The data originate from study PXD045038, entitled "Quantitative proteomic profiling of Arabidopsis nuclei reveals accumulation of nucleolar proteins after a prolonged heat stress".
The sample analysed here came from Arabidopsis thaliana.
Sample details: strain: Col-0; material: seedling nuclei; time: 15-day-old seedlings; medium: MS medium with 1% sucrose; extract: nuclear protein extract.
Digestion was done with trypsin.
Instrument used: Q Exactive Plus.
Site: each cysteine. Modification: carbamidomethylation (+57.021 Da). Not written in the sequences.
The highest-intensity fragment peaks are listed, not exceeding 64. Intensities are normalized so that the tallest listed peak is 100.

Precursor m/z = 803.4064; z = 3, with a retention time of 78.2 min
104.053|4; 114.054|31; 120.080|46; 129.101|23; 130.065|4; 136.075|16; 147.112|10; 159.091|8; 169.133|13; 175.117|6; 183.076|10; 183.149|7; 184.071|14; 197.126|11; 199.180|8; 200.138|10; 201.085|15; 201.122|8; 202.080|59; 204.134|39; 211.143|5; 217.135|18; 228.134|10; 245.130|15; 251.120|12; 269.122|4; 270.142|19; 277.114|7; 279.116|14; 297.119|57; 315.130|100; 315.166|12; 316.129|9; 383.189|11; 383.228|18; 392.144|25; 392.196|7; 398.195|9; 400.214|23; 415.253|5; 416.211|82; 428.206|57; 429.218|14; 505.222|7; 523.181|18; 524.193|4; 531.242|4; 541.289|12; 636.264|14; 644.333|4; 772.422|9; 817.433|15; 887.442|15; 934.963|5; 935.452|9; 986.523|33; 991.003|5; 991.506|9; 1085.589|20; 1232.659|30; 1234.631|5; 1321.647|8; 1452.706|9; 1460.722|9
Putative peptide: [Acetyl]-ASNIIMFEDIFVVDKLDPDGK - 99%
Calculated monoisotopic mass: 2407.1981 Da
Mass error: -0.3 ppm
Matched intensity: 72%
Cleavages seen: 15 of 20
From protein: DNA-directed RNA polymerases II, IV and V subunit 8B (NRPB8B, Q9M1A8)
Residues: 2-22
Stretches of unproven order: M6-I10, P18-D19
Peak annotations:
- 104.053: immonium M
- 114.054: b1
- 120.080: immonium F
- 129.101: y1-H2O
- 147.112: y1
- 183.076: b2-H2O
- 184.071: internal-SN-H2O
- 200.138: internal-NI-CO
- 201.085: b2
- 202.080: internal-SN
- 204.134: y2
- 217.135: internal-IM-CO
- 228.134: internal-NI
- 245.130: internal-IM
- 251.120: internal-MF-CO
- 279.116: internal-MF
- 297.119: b3-H2O
- 315.130: b3
- 315.166: internal-SNI
- 392.144: internal-FED
- 416.211: y4
- 428.206: b4
- 531.242: y5
- 541.289: b5
- 644.333: y6
- 772.422: y7
- 887.442: y8
- 986.523: y9
- 991.003: y17(2+)
- 991.506: y17(2+) iso1
- 1085.589: y10
- 1232.659: y11